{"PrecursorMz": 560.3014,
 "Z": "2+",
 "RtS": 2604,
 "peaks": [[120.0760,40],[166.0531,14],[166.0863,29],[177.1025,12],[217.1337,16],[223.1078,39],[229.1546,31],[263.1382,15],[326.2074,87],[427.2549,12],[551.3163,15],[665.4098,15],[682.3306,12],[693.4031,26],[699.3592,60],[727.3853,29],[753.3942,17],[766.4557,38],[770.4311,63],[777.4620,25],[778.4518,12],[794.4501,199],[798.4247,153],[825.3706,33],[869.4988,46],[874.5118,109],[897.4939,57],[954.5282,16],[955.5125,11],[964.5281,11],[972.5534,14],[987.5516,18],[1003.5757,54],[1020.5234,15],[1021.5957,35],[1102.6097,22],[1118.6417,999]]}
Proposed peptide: VPRYPNAVGF
Match probability: 0.90
Modified residues: none | Molecular formula: C53H78N14O13 | Monoisotopic mass: 1118.5873 Da | Intensity explained: 18% | Bonds covered: 5 of 9 | Taxon: Homo sapiens | Observed mass: 1118.588 Da | Residues the ladder does not order: P2-N6
Fragment matches: 798.4247 b7 | 770.4311 a7 | 897.4939 b8 | 869.4988 a8 | 223.1078 y2 | 727.3853 b6 | 166.0863 y1 | 1020.5234 y9

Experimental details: Sample organism: Homo sapiens. Sample details: strain: C1R.B*07:02; material: B-lymphoblastoid cells; genotype: transfected with HLA-B*07:02; treatment: uninfected; extract: HLA class I peptides immunopurified with W6/32 antibody; fraction: pool 8. The peptides were not produced by a protease digestion step. The mass spectrometer used for acquisition was Q Exactive.